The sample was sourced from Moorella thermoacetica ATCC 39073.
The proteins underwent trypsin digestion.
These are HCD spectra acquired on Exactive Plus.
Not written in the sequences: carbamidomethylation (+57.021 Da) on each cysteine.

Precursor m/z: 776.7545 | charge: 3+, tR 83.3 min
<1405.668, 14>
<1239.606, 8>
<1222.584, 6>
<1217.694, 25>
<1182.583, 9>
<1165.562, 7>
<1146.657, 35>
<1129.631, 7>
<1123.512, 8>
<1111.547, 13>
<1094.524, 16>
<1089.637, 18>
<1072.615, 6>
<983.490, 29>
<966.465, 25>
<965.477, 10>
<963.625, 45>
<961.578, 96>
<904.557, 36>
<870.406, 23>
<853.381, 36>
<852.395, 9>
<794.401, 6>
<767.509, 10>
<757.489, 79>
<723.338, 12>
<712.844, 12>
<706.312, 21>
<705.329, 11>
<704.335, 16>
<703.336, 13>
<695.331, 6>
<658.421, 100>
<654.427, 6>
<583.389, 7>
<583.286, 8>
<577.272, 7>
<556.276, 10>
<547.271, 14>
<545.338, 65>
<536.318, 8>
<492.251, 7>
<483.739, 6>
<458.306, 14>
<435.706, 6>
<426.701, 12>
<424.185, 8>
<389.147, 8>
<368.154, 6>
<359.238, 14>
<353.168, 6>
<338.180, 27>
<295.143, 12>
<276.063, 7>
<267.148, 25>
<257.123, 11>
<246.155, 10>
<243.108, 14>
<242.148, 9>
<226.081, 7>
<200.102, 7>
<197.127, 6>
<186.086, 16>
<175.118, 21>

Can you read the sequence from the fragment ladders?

The neutral mass calculated from the precursor m/z 776.7545 and charge 3+ is 2327.242 Da.

For the y series, read from the C-terminus and start from water plus a proton (19.018):
y1 175.118: +156.100 = R
y2 246.155: +71.037 = A
y3 359.238: +113.083 = L/I
y4 458.306: +99.068 = V
y5 545.338: +87.032 = S
y6 658.421: +113.083 = L/I
y7 757.489: +99.068 = V
y8 904.557: +147.068 = F
y9 961.578: +57.021 = G
y10 1089.637: +128.059 = Q
y11 1146.657: +57.020 = G
y12 1217.694: +71.037 = A
From the last y ion up to MH+: 1110.55 = a gap of unknown composition

Series: b; read from: N-terminus; start: a proton (1.007):
b2 243.108: +242.101 = maybe N + Q; order not shown
b ion 723.338: +480.230 = a gap of unknown composition
b ion 870.406: +147.068 = F
b ion 983.490: +113.084 = L/I
b ion 1111.547: +128.057 = Q
b ion 1182.583: +71.036 = A
b ion 1239.606: +57.023 = G

The steps fix {242.101}{480.230}FLQAGQGFVLSVLAR, where a mass stands for residues that they leave open. L stands for leucine or isoleucine, which have the same mass.

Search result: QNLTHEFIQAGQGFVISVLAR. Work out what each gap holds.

The gap of 242.101 is QN, calculated 242.102.
The gap of 480.230 is LTHE, calculated 480.233.
Total: 2327.239 Da calculated, 2327.242 Da from the precursor.

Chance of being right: 0.99
Interpreted peaks:
y1 175.118
y2 246.155
y3 359.238
y4 458.306
y5 545.338
y6 658.421
y7 757.489
y8 904.557
y9 961.578
y10 1089.637
y11 1146.657
y12 1217.694
b2 243.108
b6 723.338
b7 870.406
b7(2+) 435.706
b8 983.490
b8(2+) 492.251
b9 1111.547
b9(2+) 556.276
b10 1182.583
b11 1239.606
b13(2+) 712.844
y10-17 1072.615
y10-18(2+) 536.318
y11-17 1129.631
b2-17 226.081
b3-18 338.180
b5-17 577.272
b6-18 705.329
b6-17 706.312
b6-18(2+) 353.168
b7-18 852.395
b7-17 853.381
b7-18(2+) 426.701
b8-18 965.477
b8-17 966.465
b8-17(2+) 483.739
b9-17 1094.524
b9-18(2+) 547.271
b10-17 1165.562
b10-17(2+) 583.286
b11-17 1222.584
b13-17(2+) 704.335
GQ internal 186.086
QA internal 200.102
IQ internal 242.148
QAG internal 257.123
THE internal 368.154